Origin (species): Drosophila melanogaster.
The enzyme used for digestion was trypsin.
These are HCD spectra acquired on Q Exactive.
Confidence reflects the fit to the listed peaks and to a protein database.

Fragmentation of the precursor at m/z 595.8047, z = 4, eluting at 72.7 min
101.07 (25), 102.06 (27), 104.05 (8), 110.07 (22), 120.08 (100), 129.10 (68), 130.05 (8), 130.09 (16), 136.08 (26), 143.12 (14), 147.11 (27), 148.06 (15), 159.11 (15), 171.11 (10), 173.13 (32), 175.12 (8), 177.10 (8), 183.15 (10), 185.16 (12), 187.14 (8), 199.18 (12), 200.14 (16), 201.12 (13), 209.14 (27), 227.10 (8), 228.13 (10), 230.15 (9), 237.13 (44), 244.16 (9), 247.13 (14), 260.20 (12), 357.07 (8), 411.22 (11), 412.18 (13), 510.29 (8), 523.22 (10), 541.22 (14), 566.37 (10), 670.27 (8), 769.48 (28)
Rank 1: EGKDEEQGFNTFTKPIEAVIK
Confidence: weak
Peak labels: 120.08 (immonium F); 129.10 (y1-H2O); 769.48 (y7); 147.11 (y1); 102.06 (a1); 101.07 (immonium Q); 130.09 (y1-NH3); 541.22 (b5-H2O); 412.18 (b4-H2O); 260.20 (y2); 411.22 (internal PIEA); 670.27 (b6-H2O); 510.29 (internal PIEAV)